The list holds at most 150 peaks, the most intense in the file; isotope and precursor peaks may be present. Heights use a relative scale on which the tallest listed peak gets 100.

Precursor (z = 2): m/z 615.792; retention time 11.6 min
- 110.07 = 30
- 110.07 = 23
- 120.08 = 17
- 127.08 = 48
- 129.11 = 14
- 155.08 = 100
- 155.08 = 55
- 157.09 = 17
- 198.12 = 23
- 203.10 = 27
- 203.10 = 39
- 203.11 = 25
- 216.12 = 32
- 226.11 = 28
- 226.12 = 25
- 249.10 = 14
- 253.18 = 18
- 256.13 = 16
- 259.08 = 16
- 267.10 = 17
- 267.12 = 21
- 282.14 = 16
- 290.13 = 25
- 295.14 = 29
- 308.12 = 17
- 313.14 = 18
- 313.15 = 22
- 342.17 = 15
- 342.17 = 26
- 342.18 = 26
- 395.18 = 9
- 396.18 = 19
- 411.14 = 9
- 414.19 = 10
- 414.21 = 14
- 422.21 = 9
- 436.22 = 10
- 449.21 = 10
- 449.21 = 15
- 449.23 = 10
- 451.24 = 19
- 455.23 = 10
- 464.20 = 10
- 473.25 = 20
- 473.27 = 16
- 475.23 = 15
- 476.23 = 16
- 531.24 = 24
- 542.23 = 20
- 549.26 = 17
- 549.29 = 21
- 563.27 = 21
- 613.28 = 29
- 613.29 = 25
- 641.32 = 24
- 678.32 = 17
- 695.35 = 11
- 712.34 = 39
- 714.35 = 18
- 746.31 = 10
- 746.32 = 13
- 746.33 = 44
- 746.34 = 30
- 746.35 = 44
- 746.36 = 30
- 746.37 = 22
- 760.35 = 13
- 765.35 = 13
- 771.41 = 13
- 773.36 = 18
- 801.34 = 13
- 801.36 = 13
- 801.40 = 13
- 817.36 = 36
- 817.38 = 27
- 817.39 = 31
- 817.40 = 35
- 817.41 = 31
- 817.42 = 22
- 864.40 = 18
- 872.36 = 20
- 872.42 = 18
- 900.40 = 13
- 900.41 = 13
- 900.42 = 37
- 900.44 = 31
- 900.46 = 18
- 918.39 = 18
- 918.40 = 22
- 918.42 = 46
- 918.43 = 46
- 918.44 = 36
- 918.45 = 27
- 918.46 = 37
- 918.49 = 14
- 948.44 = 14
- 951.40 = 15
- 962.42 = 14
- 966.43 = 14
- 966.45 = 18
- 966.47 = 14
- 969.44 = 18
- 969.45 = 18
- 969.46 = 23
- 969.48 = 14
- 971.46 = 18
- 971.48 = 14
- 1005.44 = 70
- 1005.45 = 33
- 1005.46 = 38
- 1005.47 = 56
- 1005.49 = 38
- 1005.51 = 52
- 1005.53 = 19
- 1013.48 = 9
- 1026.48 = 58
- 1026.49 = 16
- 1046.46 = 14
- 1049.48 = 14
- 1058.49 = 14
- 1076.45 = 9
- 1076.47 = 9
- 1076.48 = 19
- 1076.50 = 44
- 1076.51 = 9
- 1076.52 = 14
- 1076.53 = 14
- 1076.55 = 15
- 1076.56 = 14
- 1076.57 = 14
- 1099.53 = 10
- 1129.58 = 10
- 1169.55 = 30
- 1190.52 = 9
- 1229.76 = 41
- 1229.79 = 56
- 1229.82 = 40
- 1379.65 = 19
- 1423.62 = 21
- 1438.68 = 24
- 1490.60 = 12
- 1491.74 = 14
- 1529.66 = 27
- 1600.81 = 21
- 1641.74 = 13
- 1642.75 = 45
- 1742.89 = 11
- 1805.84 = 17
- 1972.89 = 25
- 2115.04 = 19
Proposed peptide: GPASTAFQEHVS
ID confidence: firm
Molecular formula: C53H79N15O19
Calculated mass: 1229.5677 Da
Matched intensity: 19%
Backbone bonds with an ion: 9 of 11
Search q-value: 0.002
Order not fixed by the main ion series: G1-P2, F7-Q8
Peak annotations: 1026.48 -> b10, 155.08 -> b2, 127.08 -> a2, 918.43 -> y8, 746.35 -> y6, 1076.50 -> y10, 1005.46 -> y9, 900.42 -> y8-H2O, 817.39 -> y7, 295.14 -> b4-H2O, 342.18 -> y3, 226.12 -> b3, 198.12 -> a3, 313.15 -> b4, 563.27 -> b11²⁺, 872.36 -> b9-NH3, 396.18 -> b5-H2O, 120.08 -> Imm-F, 256.13 -> int(PAS), 1058.49 -> y10-H2O, 760.35 -> b8, 414.19 -> b5

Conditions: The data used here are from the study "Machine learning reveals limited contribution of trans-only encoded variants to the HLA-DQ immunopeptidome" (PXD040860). Species: Homo sapiens. The peptides under study were measured in the absence of a protease digestion step. Measurements were performed with TripleTOF 5600 as the instrument.